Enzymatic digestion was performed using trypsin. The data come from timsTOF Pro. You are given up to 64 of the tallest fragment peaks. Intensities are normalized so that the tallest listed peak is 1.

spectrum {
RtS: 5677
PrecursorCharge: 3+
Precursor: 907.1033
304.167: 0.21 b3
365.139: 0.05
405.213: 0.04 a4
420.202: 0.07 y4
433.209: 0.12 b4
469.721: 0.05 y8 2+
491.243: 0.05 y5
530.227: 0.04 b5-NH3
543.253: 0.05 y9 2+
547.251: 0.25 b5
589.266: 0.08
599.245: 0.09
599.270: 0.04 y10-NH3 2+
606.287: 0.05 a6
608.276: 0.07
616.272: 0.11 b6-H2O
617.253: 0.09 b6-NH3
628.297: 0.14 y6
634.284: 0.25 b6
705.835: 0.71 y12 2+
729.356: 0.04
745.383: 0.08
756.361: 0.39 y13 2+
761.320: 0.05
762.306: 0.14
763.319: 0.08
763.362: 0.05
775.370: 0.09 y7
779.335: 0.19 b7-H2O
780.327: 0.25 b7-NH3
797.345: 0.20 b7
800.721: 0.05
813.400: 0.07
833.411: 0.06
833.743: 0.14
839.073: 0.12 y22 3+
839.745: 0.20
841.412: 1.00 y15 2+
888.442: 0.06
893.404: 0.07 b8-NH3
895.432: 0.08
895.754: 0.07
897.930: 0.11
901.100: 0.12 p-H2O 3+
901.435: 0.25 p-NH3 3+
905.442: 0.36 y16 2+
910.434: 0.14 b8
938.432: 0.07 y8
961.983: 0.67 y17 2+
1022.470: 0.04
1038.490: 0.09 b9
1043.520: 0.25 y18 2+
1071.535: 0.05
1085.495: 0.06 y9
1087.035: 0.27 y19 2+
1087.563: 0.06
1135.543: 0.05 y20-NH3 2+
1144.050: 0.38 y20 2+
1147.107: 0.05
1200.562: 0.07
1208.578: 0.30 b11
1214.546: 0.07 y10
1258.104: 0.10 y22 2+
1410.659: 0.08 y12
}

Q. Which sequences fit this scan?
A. GFVENSYLQGLTPVEFYFHAMGGR
Confidence: confident, 99%